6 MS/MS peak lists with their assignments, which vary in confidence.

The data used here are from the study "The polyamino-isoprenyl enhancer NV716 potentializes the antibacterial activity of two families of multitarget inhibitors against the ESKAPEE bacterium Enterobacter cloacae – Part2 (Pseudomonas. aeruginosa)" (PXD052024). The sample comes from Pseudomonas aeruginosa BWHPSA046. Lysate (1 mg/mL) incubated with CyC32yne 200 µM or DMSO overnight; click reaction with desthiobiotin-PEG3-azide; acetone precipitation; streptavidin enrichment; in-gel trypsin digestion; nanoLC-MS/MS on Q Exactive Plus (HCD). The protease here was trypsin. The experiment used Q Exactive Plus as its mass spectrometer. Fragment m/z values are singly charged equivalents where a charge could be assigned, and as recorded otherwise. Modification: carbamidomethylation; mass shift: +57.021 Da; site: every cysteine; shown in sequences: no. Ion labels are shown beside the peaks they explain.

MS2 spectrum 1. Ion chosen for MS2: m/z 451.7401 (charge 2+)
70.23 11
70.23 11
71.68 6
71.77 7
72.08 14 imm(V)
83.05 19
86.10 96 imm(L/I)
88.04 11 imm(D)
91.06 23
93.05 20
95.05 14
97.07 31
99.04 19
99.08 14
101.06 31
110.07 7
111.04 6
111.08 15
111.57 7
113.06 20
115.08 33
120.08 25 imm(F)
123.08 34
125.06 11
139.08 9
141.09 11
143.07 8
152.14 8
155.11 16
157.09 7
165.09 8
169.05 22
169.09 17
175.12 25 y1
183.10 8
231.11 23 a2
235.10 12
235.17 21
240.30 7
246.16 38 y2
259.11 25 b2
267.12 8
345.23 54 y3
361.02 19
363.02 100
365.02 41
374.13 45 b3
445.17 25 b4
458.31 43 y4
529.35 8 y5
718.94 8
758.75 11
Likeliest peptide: (-17.03)-QFDALVAR
Estimated probability: 0.99
Monoisotopic mass: 901.4658 Da | Mass error: -0.1 ppm | Share of listed intensity explained: 39% | Residues whose order the peaks leave open: Q1-F2

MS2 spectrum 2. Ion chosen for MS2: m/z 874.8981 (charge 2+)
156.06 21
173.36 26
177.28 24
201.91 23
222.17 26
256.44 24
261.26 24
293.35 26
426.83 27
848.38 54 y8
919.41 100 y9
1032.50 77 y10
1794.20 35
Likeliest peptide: GSQNGCILAGADATEER
Estimated probability: 0.60
Other contenders: other - 0.40

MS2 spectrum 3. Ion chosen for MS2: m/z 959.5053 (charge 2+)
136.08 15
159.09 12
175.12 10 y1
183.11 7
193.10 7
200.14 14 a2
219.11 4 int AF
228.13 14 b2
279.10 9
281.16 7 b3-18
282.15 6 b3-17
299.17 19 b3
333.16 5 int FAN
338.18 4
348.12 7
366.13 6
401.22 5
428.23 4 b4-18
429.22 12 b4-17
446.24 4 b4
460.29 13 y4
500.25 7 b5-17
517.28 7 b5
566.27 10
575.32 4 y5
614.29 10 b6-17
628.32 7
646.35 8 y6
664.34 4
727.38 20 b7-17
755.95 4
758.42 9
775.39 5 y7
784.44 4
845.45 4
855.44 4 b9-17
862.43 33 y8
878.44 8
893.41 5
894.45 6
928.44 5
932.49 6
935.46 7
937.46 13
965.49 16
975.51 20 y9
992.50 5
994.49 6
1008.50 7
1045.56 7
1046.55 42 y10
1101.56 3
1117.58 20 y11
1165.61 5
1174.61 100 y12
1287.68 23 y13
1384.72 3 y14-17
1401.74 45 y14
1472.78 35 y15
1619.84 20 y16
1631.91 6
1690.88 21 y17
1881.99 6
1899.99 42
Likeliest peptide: QVAFANLGAALSEADTALR
Estimated probability: 0.99
Monoisotopic mass: 1916.9956 Da | Mass error: +0.2 ppm | Share of listed intensity explained: 67% | Residues whose order the peaks leave open: Q1-V2, T16-L18

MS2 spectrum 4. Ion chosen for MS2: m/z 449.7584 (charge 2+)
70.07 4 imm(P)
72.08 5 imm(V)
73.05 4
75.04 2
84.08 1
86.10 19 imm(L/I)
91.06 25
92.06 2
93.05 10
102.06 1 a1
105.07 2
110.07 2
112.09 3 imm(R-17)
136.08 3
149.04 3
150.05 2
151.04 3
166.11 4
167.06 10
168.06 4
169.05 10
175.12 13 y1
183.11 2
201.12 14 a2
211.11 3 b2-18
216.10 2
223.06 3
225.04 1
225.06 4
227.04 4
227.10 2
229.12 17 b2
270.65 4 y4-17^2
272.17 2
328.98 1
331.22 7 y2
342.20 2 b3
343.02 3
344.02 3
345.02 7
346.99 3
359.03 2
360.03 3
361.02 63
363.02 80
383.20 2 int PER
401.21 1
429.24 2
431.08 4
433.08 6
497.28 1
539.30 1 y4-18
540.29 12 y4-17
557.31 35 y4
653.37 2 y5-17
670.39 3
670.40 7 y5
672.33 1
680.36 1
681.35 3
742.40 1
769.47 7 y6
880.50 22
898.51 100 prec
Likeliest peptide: EVIPERR
Estimated probability: 0.99
Monoisotopic mass: 897.5032 Da | Mass error: -1.1 ppm | Share of listed intensity explained: 45% | Residues whose order the peaks leave open: P4-E5

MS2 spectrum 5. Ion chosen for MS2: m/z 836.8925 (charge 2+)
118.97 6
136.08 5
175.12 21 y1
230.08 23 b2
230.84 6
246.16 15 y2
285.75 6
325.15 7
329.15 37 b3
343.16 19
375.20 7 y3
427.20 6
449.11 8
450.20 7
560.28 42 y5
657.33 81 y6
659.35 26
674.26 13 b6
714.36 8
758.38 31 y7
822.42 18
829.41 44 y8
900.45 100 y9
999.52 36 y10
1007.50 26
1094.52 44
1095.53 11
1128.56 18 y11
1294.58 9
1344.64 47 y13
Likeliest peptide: NDVSEEVAATPGQEAR
Estimated probability: 0.99
Monoisotopic mass: 1671.7700 Da | Mass error: +0.3 ppm | Share of listed intensity explained: 71% | Residues whose order the peaks leave open: N1-D2, S4-E5, G12-Q13

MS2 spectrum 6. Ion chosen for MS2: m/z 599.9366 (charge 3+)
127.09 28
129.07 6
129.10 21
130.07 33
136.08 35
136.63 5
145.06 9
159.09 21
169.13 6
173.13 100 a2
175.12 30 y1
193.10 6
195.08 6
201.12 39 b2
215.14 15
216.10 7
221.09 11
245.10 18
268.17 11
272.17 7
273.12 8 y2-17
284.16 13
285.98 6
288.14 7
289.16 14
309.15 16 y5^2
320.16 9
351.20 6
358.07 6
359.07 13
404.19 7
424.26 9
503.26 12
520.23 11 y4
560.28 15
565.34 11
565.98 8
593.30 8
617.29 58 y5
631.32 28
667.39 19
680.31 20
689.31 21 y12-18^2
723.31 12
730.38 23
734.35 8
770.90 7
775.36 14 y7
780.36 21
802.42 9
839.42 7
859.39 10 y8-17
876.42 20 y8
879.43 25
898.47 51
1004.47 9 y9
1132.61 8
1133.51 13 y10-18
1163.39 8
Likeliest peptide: SISDPM(+15.99)FQTGTPETDR
Estimated probability: 0.90
Monoisotopic mass: 1796.7887 Da | Mass error: -0.4 ppm | Share of listed intensity explained: 36% | Residues whose order the peaks leave open: S1-I2, S3-F7, G10-T11, E13-D15